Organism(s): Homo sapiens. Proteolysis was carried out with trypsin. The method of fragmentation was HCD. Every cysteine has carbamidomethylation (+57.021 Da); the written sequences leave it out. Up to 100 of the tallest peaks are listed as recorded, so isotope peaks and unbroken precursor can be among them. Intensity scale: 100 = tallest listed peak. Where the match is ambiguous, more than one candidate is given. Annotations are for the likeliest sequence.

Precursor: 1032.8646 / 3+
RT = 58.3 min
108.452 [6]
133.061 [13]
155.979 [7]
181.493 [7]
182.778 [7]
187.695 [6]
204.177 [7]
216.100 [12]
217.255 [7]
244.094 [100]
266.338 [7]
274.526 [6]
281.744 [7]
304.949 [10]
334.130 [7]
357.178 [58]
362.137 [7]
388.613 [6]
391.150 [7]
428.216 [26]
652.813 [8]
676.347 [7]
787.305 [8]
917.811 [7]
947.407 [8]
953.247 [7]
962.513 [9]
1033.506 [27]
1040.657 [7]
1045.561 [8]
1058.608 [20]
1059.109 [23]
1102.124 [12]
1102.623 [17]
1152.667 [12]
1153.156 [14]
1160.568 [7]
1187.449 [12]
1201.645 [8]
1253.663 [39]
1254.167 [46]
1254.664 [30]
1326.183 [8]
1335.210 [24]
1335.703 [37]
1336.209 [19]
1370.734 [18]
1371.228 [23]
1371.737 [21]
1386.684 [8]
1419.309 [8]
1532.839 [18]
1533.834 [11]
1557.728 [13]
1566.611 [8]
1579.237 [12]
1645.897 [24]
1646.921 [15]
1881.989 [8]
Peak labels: y9 1045.561 | y15 1645.897 | y19^2 1058.608 | y20^2 1102.124 | y23^2 1253.663 | y24^2 1335.210 | y25^2 1370.734 | b2 244.094 | b3 357.178 | b4 428.216 | y22-NH3^2 1201.645 | y24-H2O^2 1326.183 | a2 216.100 | SDTS internal 391.150 | y19^2 iso1 1059.109 | y20^2 iso1 1102.623 | y23^2 iso1 1254.167 | y23^2 iso2 1254.664 | y24^2 iso1 1335.703 | y24^2 iso2 1336.209 | y25^2 iso1 1371.228 | y25^2 iso2 1371.737
Peptide: DQIAYSDTSPFLILSEASLADLNSRLEK
Estimated probability: 90%
PTMs: none
Precursor mass error: +1.8 ppm
Explained intensity: 63%
Protein: Mitochondrial amidoxime-reducing component 1 (MTARC1, Q5VT66)
Residues: 203-230
Species: Homo sapiens
Neutral mass: 3095.572 Da
Order taken from the database: D1-Q2, S6-T8, P10-I13, L14-L19, A20-K28